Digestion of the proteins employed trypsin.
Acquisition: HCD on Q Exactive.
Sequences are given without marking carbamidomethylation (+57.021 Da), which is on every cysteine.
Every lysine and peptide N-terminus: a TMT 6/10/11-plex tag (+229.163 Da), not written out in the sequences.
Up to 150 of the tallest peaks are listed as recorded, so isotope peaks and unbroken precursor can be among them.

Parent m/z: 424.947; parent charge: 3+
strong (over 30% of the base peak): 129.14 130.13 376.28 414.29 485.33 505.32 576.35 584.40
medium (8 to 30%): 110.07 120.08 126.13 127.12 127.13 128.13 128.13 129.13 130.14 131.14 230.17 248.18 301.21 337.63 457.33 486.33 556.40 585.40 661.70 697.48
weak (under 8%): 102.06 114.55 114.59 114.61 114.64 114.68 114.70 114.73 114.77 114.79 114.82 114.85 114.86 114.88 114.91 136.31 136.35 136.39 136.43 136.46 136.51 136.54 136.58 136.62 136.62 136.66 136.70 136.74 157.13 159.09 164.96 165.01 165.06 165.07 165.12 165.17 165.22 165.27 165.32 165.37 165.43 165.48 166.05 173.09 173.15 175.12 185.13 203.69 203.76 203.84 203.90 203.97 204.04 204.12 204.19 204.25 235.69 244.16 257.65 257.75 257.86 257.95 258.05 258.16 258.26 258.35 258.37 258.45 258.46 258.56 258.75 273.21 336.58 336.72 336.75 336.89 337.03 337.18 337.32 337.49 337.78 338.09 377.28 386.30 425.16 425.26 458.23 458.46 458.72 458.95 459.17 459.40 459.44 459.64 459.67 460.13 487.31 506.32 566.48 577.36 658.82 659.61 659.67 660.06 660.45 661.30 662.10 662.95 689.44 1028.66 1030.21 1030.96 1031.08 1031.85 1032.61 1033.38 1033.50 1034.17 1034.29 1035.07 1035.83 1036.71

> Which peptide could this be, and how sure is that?
ALAVLAEK
ID confidence: 99%
Not ruled out: -

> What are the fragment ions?
102.06 imm(E), 126.13 reporter ion, 127.12 reporter ion, 127.13 reporter ion, 128.13 reporter ion, 128.13 reporter ion, 129.13 reporter ion, 129.14 reporter ion, 130.13 reporter ion, 130.14 reporter ion, 131.14 reporter ion, 157.13 internal LA-CO, 185.13 internal LA, 230.17 cleaved tag, 244.16 y2-H2O^2+, 273.21 a1, 301.21 b1, 376.28 y1, 377.28 y1 isotope, 386.30 a2, 414.29 b2, 457.33 a3, 485.33 b3, 486.33 b3 isotope, 487.31 y2-H2O, 505.32 y2, 506.32 y2 isotope, 556.40 a4, 576.35 y3, 577.36 y3 isotope, 584.40 b4, 585.40 b4 isotope, 689.44 y4, 697.48 b5

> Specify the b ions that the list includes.
b1, b2, b3, b4 and b5.